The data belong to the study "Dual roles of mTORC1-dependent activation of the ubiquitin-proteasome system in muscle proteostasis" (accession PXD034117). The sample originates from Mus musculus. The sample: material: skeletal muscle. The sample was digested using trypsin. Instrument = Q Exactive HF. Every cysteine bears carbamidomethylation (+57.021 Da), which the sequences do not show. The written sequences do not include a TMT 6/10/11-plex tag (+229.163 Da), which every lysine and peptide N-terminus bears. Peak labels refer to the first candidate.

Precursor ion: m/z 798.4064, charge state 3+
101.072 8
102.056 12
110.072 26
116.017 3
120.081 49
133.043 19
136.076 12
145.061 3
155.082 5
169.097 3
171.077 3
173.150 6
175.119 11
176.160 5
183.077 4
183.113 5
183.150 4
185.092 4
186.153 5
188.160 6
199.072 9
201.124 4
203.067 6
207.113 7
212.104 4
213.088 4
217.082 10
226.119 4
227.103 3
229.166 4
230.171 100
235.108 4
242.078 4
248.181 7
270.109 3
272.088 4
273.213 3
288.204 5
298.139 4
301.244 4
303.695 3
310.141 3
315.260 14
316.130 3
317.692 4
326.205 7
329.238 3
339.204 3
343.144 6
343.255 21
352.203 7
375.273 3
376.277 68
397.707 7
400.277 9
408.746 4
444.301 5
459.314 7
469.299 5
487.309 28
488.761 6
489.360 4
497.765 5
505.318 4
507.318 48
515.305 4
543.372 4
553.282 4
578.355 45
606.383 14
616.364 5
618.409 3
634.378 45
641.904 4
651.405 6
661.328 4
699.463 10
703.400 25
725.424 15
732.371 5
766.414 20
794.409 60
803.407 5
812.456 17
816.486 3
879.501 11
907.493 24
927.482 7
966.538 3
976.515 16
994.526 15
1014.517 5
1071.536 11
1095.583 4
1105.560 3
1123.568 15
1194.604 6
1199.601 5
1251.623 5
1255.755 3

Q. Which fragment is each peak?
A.
376.277 → y_1 +K
507.318 → y_2 +M
578.355 → y_3 +A
725.424 → y_4 +F
812.456 → y_5 +S
927.482 → y_6 +D
1014.517 → y_7 +S
1071.536 → y_8 +G
1199.601 → y_10 +GA
343.255 → b_1 +L
400.277 → b_2 +G
487.309 → b_3 +S
634.378 → b_4 +F
794.409 → b_5 +C
907.493 → b_6 +L
994.526 → b_7 +S
1123.568 → b_8 +E
1194.604 → b_9 +A
1251.623 → b_10 +G
469.299 → b_3-18
616.364 → b_4-18
976.515 → b_7-18
1105.560 → b_8-18
315.260 → a_1
459.314 → a_3
606.383 → a_4
766.414 → a_5
879.501 → a_6
145.061 → internal GS
183.113 → internal LS-18
199.072 → internal SE-18
201.124 → internal LS
203.067 → internal SD
207.113 → internal SF-28
217.082 → internal SE
235.108 → internal SF
102.056 → imm E
120.081 → imm F
133.043 → imm C(cam)
230.171 → cleaved tag

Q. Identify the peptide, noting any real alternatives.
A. LGSFCLSEAGAGSDSFAMK - 99%

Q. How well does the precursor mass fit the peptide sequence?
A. Error +6.9 ppm vs. calculated m/z 798.4009.

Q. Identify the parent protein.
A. Short/branched chain specific acyl-CoA dehydrogenase, mitochondrial (Acadsb, Q9DBL1), residues 171 to 189.

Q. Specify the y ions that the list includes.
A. y1, y2, y3, y4, y5, y6, y7, y8 and y10.

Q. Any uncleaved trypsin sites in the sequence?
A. No missed cleavages.